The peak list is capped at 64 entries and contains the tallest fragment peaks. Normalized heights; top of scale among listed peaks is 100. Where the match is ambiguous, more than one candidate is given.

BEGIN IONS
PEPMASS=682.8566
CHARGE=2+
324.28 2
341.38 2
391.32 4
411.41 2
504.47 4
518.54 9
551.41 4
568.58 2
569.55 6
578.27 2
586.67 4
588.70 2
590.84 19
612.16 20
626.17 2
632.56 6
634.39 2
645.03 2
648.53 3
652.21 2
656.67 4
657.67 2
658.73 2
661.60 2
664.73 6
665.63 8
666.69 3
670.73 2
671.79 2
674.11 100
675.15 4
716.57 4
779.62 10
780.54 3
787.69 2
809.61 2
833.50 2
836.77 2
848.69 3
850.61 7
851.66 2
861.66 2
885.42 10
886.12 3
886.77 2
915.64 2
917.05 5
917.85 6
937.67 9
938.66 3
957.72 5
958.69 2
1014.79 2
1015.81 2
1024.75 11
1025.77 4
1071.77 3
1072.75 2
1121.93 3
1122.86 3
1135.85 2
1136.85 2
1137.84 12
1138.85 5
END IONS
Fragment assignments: 391.32 = y3, 504.47 = y4, 632.56 = y5, 779.62 = y6, 850.61 = y7, 937.67 = y8, 1024.75 = y9, 1137.84 = y10, 586.67 = b6, 861.66 = b8, 411.41 = b4-NH3, 716.57 = b7-NH3, 957.72 = b9-NH3, 1071.77 = b10-H2O, 674.11 = p-H2O++, 780.54 = y6 M+1, 851.66 = y7 M+1, 938.66 = y8 M+1, 958.69 = b9-NH3 M+1, 1025.77 = y9 M+1, 1138.85 = y10 M+1
Best match: QVLSSAFQIDEK (99%)
Modified residues: none; Elemental formula: C60H97N15O21; Calculated mass: 1363.6983 Da; Precursor mass error: +0.2 ppm; Protein: Cupin type-1 domain-containing protein (SELMODRAFT_159799, D8SZZ4); Protein positions: 370-381; Residues whose order the peaks leave open: Q1-V2, D10-K12

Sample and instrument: Sample species: Selaginella moellendorffii. Experimental condition: run type: fraction series; material: green tissue; extract: native protein extract, size exclusion chromatography; fraction: SEC fraction 20. The sample was digested using trypsin. Instrument: Orbitrap Fusion Lumos. Low-resolution MS/MS; allow 0.5 m/z on fragment masses.